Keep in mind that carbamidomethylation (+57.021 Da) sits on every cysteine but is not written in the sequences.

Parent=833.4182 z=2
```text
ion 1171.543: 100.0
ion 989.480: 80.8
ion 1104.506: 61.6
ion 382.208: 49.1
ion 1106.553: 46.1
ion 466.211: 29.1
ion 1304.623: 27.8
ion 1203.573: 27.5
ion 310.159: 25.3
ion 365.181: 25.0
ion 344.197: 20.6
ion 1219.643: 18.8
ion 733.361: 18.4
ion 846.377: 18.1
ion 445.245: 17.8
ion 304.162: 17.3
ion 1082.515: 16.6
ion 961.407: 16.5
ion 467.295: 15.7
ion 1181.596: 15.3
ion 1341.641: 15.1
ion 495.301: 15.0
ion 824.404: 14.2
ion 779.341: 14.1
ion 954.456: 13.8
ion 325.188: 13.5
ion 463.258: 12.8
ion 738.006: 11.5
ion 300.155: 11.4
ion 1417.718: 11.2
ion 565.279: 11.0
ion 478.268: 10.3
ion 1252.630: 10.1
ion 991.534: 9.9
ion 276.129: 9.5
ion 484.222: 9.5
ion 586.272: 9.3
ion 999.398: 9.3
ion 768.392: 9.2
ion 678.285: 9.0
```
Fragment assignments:
ion	m/z
y9	989.480
y10	1104.506
y12	1304.623
y11	1203.573
b3-18	344.197
b4-18	445.245
precursor-18^2	824.404
y7	779.341
b4	463.258
y13	1417.718
Sequence: FTITVDPLTTDADEK
Probability correct: 50%
Competing matches: FTLTVDPLTTDADEK - 50%
Mass alone cannot separate the I and L versions.

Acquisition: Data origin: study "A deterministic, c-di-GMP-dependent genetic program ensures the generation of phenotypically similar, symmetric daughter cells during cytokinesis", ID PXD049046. The sample under study is from Myxococcus xanthus. Sample conditions: material: cells; treatment: biotin 100 µM and cephalexin 35 µg/ml; time: 4 h; medium: 1% CTT liquid medium; extract: streptavidin enrichment of biotinylated proteins, on-bead tryptic digest. The sample was digested using trypsin. Instrument and fragmentation method: Orbitrap Exploris 480, HCD.